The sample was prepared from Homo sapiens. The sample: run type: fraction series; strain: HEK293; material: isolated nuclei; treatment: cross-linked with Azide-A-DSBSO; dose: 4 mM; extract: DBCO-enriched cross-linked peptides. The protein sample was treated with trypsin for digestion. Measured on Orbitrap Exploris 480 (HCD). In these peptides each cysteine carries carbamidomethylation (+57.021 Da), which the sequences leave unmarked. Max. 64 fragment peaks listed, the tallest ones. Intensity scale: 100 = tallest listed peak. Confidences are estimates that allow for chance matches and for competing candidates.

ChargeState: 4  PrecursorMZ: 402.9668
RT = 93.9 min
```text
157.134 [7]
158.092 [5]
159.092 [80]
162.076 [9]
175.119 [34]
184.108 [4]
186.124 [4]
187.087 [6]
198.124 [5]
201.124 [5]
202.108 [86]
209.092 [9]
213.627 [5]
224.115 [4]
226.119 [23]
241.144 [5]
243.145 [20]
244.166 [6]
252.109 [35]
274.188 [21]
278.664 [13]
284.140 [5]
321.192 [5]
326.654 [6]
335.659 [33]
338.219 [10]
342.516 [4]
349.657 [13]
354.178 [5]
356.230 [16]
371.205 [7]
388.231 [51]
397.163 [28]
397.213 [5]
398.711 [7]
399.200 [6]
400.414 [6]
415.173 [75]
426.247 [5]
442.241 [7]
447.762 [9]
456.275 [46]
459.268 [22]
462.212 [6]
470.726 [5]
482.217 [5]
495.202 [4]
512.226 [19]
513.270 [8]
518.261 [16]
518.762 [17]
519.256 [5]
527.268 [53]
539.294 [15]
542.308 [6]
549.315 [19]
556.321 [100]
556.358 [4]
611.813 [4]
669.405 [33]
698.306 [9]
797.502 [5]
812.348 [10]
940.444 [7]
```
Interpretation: HNYPWNKLPANVR [confident]
Mods: none; Molecular formula: C74H109N23O18; Calculated mass: 1607.8321 Da; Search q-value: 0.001; From protein: Protein FAM91A1 (FAM91A1, Q658Y4); Taxon: Homo sapiens; Observed mass: 1607.838 Da; Residues the ladder does not order: H1-N2
Explained peaks:
m/z 175.12: y1+
m/z 274.19: y2+
m/z 388.23: y3+
m/z 459.27: y4+
m/z 556.32: y5+
m/z 278.66: y5++
m/z 669.41: y6+
m/z 797.50: y7+
m/z 456.28: y8++
m/z 549.32: y9++
m/z 252.11: b2+
m/z 415.17: b3+
m/z 512.23: b4+
m/z 698.31: b5+
m/z 349.66: b5++
m/z 812.35: b6+
m/z 940.44: b7+
m/z 470.73: b7++
m/z 527.27: b8++
m/z 158.09: y1-NH3+
m/z 371.21: y3-NH3+
m/z 442.24: y4-NH3+
m/z 539.29: y5-NH3+
m/z 447.76: y8-NH3++
m/z 397.16: b3-H2O+
m/z 495.20: b4-NH3+
m/z 462.21: b7-NH3++
m/z 518.26: b8-H2O++
m/z 224.12: a2+
m/z 398.71: precursor-NH3++++
m/z 243.15: internal-NK
m/z 284.14: internal-PW
m/z 356.23: internal-NKL
m/z 542.31: internal-WNKL
m/z 159.09: immonium W
m/z 518.76: b8-H2O++ M+1